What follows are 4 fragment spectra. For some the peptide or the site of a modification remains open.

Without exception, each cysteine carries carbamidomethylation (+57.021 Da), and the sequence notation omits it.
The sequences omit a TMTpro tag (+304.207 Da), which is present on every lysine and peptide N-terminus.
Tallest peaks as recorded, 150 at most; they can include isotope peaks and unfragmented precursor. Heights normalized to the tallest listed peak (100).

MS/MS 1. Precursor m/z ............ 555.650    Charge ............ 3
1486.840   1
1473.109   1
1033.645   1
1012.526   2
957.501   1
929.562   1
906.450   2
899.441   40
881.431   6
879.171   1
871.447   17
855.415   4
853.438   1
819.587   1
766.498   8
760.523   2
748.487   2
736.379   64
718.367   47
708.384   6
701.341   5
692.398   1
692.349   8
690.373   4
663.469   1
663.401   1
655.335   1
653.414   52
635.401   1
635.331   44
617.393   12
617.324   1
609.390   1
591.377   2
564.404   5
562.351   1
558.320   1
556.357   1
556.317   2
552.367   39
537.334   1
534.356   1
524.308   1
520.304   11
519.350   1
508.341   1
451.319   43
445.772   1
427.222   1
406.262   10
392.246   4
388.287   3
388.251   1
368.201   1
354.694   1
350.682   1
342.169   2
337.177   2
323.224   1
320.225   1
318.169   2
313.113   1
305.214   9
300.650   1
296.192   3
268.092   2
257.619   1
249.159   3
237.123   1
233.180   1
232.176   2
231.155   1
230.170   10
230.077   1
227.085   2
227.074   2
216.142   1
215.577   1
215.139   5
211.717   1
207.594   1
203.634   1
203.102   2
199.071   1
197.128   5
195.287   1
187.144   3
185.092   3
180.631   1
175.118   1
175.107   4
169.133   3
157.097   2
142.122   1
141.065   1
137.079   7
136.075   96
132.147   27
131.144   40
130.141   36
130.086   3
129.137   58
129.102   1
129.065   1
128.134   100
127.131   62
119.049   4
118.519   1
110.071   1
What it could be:
* TNDTYLTTK [50%]
* TNDTYITTK [50%]
Ion assignments for the first candidate: y1 (451.319) | y2 (552.367) | y3 (653.414) | y4 (766.498) | y5 (929.562) | b1 (406.262) | b2 (520.304) | b3 (635.331) | b4 (736.379) | b5 (899.441) | b6 (1012.526) | y2-H2O (534.356) | y3-H2O (635.401) | y4-H2O (748.487) | b3-H2O (617.324) | b4-H2O (718.367) | b5-H2O (881.431) | a4 (708.384) | a5 (871.447) | int. TT-CO (175.107) | int. TT-H2O (185.092) | int. LT-CO (187.144) | int. LT-H2O (197.128) | int. TT (203.102) | int. LT (215.139) | int. ND (230.077) | immonium Y (136.075) | intact tag (305.214) | tag reporter (127.131) | tag reporter (128.134) | tag reporter (129.137) | tag reporter (130.141) | tag reporter (131.144) | tag reporter (132.147) | immonium Y isotope (137.079) | int. LT isotope (216.142)

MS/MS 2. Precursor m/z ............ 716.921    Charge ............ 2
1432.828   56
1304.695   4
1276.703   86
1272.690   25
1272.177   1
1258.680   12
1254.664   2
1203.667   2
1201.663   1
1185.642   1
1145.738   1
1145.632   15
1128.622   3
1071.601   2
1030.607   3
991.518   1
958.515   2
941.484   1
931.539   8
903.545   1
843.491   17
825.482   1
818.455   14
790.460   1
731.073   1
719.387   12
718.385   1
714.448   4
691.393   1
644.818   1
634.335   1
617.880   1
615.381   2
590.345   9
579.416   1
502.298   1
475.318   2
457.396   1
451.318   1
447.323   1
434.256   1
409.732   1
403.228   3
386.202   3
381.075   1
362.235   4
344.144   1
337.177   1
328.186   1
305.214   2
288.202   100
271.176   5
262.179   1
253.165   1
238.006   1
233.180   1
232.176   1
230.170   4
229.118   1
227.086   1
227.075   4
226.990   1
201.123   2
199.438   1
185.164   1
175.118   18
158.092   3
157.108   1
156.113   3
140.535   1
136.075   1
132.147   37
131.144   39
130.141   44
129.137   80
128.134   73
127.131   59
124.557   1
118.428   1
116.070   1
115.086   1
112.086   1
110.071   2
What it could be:
* GIDEVLVDLR [99%]
Ion assignments: y1 (175.118) | y2 (288.202) | y3 (403.228) | y4 (502.298) | y5 (615.381) | y6 (714.448) | y7 (843.491) | y8 (958.515) | y9 (1071.601) | b1 (362.235) | b2 (475.318) | b3 (590.345) | b4 (719.387) | b5 (818.455) | b6 (931.539) | b7 (1030.607) | b8 (1145.632) | y1-H2O (157.108) | y1-NH3 (158.092) | y2-NH3 (271.176) | y3-NH3 (386.202) | y7-H2O (825.482) | y8-NH3 (941.484) | a2 (447.323) | a4 (691.393) | a5 (790.460) | a6 (903.545) | p (1432.828) | int. ID-CO (201.123) | int. ID (229.118) | int. LVD (328.186) | int. DEV (344.144) | immonium R-NH3 (112.086) | intact tag (305.214) | tag reporter (127.131) | tag reporter (128.134) | tag reporter (129.137) | tag reporter (130.141) | tag reporter (131.144) | tag reporter (132.147)

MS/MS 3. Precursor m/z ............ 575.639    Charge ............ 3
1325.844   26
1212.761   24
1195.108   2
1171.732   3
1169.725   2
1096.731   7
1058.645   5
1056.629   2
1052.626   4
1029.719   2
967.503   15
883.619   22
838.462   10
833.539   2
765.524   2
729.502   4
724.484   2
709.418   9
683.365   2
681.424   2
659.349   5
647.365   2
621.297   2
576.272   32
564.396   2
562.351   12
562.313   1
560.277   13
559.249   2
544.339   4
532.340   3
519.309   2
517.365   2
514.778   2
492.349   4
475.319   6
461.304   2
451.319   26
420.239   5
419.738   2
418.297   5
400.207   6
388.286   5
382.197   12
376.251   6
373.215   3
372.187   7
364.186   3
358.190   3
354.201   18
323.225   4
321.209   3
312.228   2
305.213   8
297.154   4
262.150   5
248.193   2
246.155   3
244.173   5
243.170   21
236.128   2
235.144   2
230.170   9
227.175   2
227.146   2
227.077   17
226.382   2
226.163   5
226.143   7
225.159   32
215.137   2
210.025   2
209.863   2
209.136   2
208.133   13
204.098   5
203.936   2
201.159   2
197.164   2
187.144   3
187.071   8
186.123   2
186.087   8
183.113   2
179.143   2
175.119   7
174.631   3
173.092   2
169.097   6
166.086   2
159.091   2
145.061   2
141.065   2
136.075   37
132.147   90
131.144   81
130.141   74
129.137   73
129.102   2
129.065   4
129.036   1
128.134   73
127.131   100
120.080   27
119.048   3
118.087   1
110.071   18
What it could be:
* AVSFEELTATPAQG [99%]
Ion assignments: y2 (204.098) | y4 (372.187) | b1 (376.251) | b2 (475.319) | b3 (562.351) | b4 (709.418) | b5 (838.462) | b6 (967.503) | y2-H2O (186.087) | y2-NH3 (187.071) | b3-H2O (544.339) | a4 (681.424) | immonium F (120.080) | intact tag (305.213) | tag reporter (127.131) | tag reporter (128.134) | tag reporter (129.137) | tag reporter (130.141) | tag reporter (131.144) | tag reporter (132.147)

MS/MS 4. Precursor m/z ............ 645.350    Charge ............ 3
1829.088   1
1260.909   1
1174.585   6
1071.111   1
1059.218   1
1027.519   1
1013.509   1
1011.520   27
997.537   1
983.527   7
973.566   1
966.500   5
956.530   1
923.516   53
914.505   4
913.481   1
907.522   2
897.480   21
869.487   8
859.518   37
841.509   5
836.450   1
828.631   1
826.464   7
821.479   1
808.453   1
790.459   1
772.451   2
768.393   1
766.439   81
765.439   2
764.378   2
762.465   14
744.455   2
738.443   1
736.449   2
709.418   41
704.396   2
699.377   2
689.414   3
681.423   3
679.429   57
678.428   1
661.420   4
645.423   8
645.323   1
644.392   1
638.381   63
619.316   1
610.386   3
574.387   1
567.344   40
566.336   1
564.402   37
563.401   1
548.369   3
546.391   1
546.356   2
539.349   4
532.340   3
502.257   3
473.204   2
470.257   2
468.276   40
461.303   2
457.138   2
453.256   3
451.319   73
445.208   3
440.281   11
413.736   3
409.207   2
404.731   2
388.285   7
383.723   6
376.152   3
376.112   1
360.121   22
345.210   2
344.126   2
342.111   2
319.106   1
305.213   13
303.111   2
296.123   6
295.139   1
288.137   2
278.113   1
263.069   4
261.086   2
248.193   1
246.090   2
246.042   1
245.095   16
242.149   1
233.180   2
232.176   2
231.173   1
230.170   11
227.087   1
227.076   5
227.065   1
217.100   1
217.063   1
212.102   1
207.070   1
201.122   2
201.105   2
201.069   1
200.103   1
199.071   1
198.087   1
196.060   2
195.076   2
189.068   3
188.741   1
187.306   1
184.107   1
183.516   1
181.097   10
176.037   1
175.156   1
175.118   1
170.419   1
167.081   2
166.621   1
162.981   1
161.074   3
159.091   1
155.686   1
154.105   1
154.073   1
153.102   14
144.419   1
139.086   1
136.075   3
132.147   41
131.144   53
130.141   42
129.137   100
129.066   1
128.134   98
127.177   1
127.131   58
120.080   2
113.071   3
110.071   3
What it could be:
* YVAAGMNPM[Oxidation]DLK [99%]
Ion assignments: y1 (451.319) | y2 (564.402) | y3 (679.429) | y4 (826.464) | y4++ (413.736) | y5 (923.516) | b1 (468.276) | b2 (567.344) | b3 (638.381) | b4 (709.418) | b5 (766.439) | b6 (897.480) | b7 (1011.520) | y2-H2O (546.391) | y3-H2O (661.420) | y4-CH4SO (762.465) | y4-H2O (808.453) | y4-H2O++ (404.731) | y5-CH4SO (859.518) | y5-H2O++ (453.256) | y6-CH4SO (973.566) | a1 (440.281) | a2 (539.349) | a3 (610.386) | a4 (681.423) | a5 (738.443) | a6 (869.487) | a7 (983.527) | int. AG (129.066) | int. GM-CO (161.074) | int. NP-CO (184.107) | int. GM (189.068) | int. AAG (200.103) | int. NP (212.102) | int. PM[Oxidation]-CO (217.100) | int. VAA (242.149) | int. PM[Oxidation] (245.095) | int. MN (246.090) | int. M[Oxidation]D (263.069) | int. GMN (303.111) | int. PM[Oxidation]D (360.121) | int. M[Oxidation]DL (376.152) | int. PM[Oxidation]DL (473.204) | immonium Y (136.075) | intact tag (305.213) | tag reporter (127.131) | tag reporter (128.134) | tag reporter (129.137) | tag reporter (130.141) | tag reporter (131.144) | tag reporter (132.147)

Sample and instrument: Proteins were proteolysed with trypsin. The mass spectrometer was Orbitrap Exploris 480. Where isotope peaks gave a fragment's charge, it was converted to its singly charged m/z.